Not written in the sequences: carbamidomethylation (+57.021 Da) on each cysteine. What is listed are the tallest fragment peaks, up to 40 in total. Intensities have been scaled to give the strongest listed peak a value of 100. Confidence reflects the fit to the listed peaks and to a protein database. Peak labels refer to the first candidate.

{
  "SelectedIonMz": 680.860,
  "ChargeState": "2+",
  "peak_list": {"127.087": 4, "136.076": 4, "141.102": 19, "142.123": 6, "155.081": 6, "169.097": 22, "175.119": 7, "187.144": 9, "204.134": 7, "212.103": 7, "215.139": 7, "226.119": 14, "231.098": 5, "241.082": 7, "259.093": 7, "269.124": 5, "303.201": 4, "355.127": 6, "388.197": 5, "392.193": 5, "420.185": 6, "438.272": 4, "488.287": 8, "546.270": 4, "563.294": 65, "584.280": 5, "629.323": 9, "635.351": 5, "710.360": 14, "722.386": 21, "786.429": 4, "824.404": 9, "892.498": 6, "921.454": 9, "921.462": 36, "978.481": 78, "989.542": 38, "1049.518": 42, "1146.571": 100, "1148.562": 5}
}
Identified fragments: int(GP-CO) = 127.09, immonium Y = 136.08, int(PA-CO) = 141.10, int(GP) = 155.08, int(PA) = 169.10, y1 = 175.12, a2 = 187.14, int(PN) = 212.10, b2 = 215.14, int(PAG) = 226.12, int(GPN) = 269.12, y5-NH3 = 546.27, y5 = 563.29, int(PAGPNF) = 584.28, y6 = 710.36, y7 = 824.40, y8 = 921.45, y9 = 978.48, y10 = 1049.52, y11 = 1146.57
First choice: LTPAGPNFPAGYR, 90%
Modifications: none; Molecular formula: C63H93N17O17; Backbone bonds with an ion: 8 of 12; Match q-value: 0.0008; Precursor neutral mass: 1359.705 Da; Residues the ladder does not order: L1-T2, P9-Y12

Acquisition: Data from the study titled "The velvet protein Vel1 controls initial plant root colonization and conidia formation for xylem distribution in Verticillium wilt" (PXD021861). Organism(s): Verticillium dahliae JR2. Recorded for this sample: strain: JR2; material: mycelium; medium: potato dextrose medium; time: 72 h growth; extract: GFP-Trap affinity pull-down. Peptides were produced with trypsin as the protease. Spectrometer: Q Exactive HF. Note that fragments of known charge are reported as if singly charged.